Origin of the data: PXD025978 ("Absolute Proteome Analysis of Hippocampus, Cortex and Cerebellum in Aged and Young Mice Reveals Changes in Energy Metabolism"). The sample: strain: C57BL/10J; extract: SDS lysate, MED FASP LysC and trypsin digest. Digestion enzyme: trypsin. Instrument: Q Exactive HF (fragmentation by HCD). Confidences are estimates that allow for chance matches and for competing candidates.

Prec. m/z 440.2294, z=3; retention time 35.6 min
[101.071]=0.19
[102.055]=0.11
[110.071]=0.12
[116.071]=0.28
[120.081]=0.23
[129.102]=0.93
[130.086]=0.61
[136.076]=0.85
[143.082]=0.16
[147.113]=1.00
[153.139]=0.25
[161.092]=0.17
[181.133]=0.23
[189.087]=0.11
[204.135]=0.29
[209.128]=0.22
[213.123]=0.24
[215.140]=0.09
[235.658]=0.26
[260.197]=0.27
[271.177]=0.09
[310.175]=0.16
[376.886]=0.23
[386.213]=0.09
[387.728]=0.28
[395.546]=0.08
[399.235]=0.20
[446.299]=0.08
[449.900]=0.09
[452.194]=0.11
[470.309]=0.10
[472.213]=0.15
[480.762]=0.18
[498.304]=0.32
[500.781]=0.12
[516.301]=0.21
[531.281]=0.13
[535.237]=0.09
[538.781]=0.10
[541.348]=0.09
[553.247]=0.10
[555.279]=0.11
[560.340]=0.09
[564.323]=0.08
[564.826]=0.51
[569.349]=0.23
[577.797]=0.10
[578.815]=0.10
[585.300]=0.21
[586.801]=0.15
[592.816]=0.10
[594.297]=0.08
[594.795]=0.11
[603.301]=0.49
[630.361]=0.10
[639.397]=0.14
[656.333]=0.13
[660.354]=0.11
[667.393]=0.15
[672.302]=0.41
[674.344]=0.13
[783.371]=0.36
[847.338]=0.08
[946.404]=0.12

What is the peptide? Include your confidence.
IERAN(+0.98)ACNSVIK
Estimated probability: 0.90

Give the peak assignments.
102.055 Imm-E; 129.102 y1-H2O; 130.086 y1-NH3; 147.113 y1; 215.140 a2; 260.197 y2; 399.235 b3; 446.299 y4; 472.213 int(ERAN(+0.98)); 538.781 y10++; 560.340 y5; 585.300 b5; 594.297 y11-H2O++; 594.795 y11-H2O++ 13C; 603.301 y11++; 656.333 b6

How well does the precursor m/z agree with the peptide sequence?
Taking 440.2310 as the calculated m/z, the error equals -3.6 ppm.

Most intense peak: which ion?
m/z 147.113, ion y1, the last residue (K), charge 1+.

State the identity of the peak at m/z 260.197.
m/z 260.197 corresponds to y2, i.e. the last 2 residues (IK), charge 1+.